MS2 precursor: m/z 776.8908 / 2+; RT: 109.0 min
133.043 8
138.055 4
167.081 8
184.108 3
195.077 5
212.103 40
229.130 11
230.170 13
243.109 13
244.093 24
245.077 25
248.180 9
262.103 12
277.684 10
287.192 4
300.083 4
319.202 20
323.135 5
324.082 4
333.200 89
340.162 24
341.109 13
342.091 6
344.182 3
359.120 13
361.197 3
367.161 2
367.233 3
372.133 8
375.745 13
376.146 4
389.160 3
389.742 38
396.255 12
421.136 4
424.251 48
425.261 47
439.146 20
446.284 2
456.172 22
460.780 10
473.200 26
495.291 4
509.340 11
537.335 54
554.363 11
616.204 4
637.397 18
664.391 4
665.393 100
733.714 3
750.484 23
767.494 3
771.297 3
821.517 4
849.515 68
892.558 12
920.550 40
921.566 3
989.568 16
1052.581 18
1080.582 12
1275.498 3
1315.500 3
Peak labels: y2 = 262.103 | y3 = 376.146 | y4 = 473.200 | b1 = 287.192 | b2 = 424.251 | b3 = 537.335 | b4 = 665.393 | b6 = 849.515 | b6²⁺ = 425.261 | b7 = 920.550 | b7²⁺ = 460.780 | b8 = 1080.582 | y2-H2O = 244.093 | y2-NH3 = 245.077 | y3-NH3 = 359.120 | y4-NH3 = 456.172 | y5-NH3 = 616.204 | a2 = 396.255 | a3 = 509.340 | a4 = 637.397 | a6 = 821.517 | a7 = 892.558 | a8 = 1052.581 | internal PN-CO = 184.108 | internal PN = 212.103 | internal NQ = 243.109 | internal PNQ = 340.162 | internal C(+57.02)PN = 372.133 | Imm-C(cam) = 133.043 | tag ion = 230.170
Candidate peptides:
1. (+229.16)-GHLQIAAC(+57.02)PNQD: 99%
PTMs: a TMT 6/10/11-plex tag on the N-terminus and carbamidomethylation on C8
Calculated monoisotopic mass: 1551.7667 Da
Precursor error: +0.2 ppm
Explained intensity: 66%
Bond coverage: 9 of 11
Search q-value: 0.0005
Protein match: Superoxide dismutase [Mn], mitochondrial (SOD2, P04179)
Protein positions: 157-168
Observed mass: 1551.767 Da
Specificity: one end was not made by the enzyme
Residues whose order the peaks leave open: I5-A6, Q11-D12

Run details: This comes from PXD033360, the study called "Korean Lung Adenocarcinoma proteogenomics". Material from Homo sapiens was analysed. Sample details: material: lung tissue; clinical group: never-smoker lung adenocarcinoma without EGFR or ALK alteration; extract: tryptic peptides, high-pH reversed-phase fraction, global proteome; fraction: 10. Proteins were proteolysed with trypsin. How were the spectra acquired? On Q Exactive, using HCD.